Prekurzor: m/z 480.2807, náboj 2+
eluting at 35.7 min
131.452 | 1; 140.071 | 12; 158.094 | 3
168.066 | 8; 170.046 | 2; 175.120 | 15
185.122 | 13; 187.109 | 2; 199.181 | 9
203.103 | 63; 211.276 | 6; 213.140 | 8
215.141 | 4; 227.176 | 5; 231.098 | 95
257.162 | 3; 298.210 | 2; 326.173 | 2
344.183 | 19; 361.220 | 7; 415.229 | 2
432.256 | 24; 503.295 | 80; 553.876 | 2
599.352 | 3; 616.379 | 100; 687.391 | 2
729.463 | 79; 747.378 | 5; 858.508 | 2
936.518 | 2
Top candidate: TEILAASVR (very high)
Precursor error: +2.2 ppm; Intensity explained: 88%; Bonds covered: 7 of 8
Identified fragments: y1-NH3 158.094 | y1 175.120 | int SV 187.109 | int IL-CO 199.181 | a2 203.103 | int IL 227.176 | b2 231.098 | y2-NH3 257.162 | b3-H2O 326.173 | b3 344.183 | y3 361.220 | y4-NH3 415.229 | y4 432.256 | y5 503.295 | y6 616.379 | y7 729.463 | y8 858.508

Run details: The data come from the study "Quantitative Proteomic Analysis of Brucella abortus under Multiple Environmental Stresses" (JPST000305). Taxon: Brucella abortus. The sample: strain: 104-M; material: cells. Digestion: trypsin. Instrument = Q Exactive.